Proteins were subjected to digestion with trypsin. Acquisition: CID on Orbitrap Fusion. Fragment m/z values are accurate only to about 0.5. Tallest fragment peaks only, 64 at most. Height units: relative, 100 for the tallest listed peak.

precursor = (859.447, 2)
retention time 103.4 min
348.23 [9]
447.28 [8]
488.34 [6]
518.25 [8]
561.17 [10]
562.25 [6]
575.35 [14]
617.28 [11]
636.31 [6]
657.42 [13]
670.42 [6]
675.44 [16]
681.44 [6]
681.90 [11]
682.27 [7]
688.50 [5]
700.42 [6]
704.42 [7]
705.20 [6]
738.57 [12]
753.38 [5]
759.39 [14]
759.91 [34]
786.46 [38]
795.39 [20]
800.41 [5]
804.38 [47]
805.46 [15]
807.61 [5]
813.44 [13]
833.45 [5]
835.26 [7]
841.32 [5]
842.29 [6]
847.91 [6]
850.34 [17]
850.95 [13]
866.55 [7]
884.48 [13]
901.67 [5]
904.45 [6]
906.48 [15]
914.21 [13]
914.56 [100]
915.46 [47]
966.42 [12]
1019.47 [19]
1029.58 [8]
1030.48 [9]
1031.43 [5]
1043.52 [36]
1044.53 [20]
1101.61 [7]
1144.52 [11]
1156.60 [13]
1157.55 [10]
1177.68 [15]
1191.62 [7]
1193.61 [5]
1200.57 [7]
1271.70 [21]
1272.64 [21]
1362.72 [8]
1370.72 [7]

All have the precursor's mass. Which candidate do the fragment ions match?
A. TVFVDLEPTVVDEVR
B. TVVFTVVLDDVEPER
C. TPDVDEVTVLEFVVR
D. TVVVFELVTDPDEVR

Pick A, TVFVDLEPTVVDEVR. How many b and y ions does each candidate match? 17 for A, 4 for B, 2 for C and 5 for D.

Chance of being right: 99%
Annotated peaks: 518.25 y4; 617.28 y5; 914.56 y8; 1043.52 y9; 1156.60 y10; 1271.70 y11; 636.31 y11 2+; 1370.72 y12; 759.39 y13 2+; 348.23 b3; 447.28 b4; 675.44 b6; 804.38 b7; 901.67 b8; 1101.61 b10; 1200.57 b11; 657.42 b6-H2O; 786.46 b7-H2O; 850.34 p-H2O 2+; 805.46 b7 isotope; 915.46 y8 isotope; 1044.53 y9 isotope; 1157.55 y10 isotope; 1272.64 y11 isotope